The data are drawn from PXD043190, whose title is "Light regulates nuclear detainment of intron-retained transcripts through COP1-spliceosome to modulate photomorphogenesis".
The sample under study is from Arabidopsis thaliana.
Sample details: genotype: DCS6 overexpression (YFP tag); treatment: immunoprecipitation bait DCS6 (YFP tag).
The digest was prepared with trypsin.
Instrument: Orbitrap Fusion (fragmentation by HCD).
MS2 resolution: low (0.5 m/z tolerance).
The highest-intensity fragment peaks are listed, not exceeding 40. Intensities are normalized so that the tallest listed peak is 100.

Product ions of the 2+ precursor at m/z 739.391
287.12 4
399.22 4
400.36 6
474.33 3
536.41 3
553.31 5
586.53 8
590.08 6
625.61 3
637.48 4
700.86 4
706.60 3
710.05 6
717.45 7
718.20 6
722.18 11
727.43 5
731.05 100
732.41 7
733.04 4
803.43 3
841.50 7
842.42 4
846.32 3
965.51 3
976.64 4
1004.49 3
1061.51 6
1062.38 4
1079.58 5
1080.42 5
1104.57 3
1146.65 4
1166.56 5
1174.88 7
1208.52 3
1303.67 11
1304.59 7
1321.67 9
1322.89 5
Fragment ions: 474.33 is y4, 637.48 is y5, 965.51 is y8, 1079.58 is y9, 1208.52 is y10, 1321.67 is y11, 727.43 is b6, 841.50 is b7, 1004.49 is b8, 1303.67 is b11, 287.12 is y2-NH3, 1146.65 is a10, 842.42 is b7 isotope
Hits:
1. RLENTLNYGLER	99%
Modifications: none
Chemical formula: C63H104N20O21
Backbone bonds with an ion: 8 of 11
Neutral mass: 1476.767 Da